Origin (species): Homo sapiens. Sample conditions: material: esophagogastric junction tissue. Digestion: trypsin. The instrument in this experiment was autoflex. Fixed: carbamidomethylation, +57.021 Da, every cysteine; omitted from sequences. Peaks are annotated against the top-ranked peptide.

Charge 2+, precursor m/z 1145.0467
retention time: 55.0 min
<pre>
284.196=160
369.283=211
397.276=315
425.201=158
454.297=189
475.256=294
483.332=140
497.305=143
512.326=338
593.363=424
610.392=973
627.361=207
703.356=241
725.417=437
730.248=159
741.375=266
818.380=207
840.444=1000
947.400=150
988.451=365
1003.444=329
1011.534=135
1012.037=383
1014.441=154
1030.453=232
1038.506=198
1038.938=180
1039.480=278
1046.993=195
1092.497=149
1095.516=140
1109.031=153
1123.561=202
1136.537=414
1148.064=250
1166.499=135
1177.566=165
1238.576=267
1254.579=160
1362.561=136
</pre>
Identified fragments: no ion series assigned
Sequence: no reliable match
Precursor neutral mass: 2288.079 Da